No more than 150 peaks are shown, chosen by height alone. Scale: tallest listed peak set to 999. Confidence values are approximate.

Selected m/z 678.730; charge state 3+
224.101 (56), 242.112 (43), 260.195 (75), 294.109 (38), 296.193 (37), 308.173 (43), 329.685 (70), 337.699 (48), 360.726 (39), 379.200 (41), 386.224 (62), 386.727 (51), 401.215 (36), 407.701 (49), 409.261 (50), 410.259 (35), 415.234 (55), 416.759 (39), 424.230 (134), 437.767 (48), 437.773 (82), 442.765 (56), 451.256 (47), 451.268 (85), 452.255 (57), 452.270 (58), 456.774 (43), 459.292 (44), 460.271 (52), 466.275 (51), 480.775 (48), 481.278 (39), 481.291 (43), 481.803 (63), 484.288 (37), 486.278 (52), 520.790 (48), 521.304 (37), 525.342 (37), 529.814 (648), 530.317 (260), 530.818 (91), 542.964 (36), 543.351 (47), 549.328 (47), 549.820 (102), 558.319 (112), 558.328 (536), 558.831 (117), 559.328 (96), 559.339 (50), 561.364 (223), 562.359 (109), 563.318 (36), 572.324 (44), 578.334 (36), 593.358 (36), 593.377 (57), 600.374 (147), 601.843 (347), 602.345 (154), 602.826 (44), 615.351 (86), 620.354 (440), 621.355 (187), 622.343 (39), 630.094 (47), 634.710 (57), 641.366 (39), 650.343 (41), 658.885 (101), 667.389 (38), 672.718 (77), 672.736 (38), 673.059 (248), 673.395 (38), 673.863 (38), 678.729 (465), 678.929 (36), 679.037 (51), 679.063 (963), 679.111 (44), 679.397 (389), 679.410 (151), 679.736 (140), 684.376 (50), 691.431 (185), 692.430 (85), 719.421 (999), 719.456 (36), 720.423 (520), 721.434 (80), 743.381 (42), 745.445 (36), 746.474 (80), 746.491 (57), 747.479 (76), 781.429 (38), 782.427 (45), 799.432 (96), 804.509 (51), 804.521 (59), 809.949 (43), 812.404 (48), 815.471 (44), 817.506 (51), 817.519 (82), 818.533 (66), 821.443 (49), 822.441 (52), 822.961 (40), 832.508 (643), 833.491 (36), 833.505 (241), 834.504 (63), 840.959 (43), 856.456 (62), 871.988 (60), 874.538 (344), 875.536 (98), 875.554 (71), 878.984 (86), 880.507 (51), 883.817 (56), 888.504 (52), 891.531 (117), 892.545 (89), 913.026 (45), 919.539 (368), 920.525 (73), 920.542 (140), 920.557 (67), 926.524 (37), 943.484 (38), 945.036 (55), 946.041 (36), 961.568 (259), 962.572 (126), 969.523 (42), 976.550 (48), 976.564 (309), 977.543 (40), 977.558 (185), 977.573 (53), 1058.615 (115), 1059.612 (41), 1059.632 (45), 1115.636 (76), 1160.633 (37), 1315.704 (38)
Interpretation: (ac)-AGPRPVVLSGPSGAGKSTLLK
Conf.: very strong
Alternatives: none
Mods: acetylation on the N-terminus; Elemental formula: C90H156N26O27; Theoretical neutral mass: 2033.1633 Da
Ion assignments: y_2 260.20, y_5 561.36, y_7 746.47, y_8 817.52, y_8^2+ 409.26, y_9 874.54, y_9^2+ 437.77, y_10 961.57, y_10^2+ 481.29, y_11 1058.62, y_11^2+ 529.81, y_12 1115.64, y_12^2+ 558.33, y_13^2+ 601.84, b_4 424.23, b_6 620.35, b_7 719.42, b_8 832.51, b_8^2+ 416.76, b_9 919.54, b_9^2+ 460.27, b_10 976.56, b_12 1160.63, y_5-H2O 543.35, y_11-NH3^2+ 521.30, y_12-H2O^2+ 549.33, y_12-NH3^2+ 549.82, b_8-NH3 815.47, b_9-H2O^2+ 451.27, b_12-NH3^2+ 572.32, b_18-H2O^2+ 822.44, b_19-H2O^2+ 878.98, a_7 691.43, a_8 804.51, precursor-H2O^3+ 672.72, precursor-NH3^3+ 673.06, precursor^3+ 678.73, y_11^2+ isotope 530.32, y_11^2+ 2nd isotope 530.82, y_12^2+ isotope 558.83, y_12^2+ 2nd isotope 559.33, y_13^2+ isotope 602.35, b_6 isotope 621.36, precursor-NH3^3+ isotope 673.40, precursor^3+ isotope 679.06, precursor^3+ 2nd isotope 679.40, precursor^3+ 3rd isotope 679.74, a_7 isotope 692.43, b_7 isotope 720.42, y_7 isotope 747.48, b_8 isotope 833.51, b_8 2nd isotope 834.50, y_9 isotope 875.54, b_9 isotope 920.54, y_10 isotope 962.57, b_10 isotope 977.57, y_11 isotope 1059.61

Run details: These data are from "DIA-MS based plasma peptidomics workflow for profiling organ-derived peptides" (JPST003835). The sample is from Mus musculus. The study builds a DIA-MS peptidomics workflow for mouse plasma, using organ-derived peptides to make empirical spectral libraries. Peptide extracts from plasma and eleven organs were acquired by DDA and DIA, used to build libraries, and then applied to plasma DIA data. Sample conditions: material: pancreas; extract: endogenous peptide extract. No protease digestion was performed before the peptides were measured. Instrument: timsTOF HT.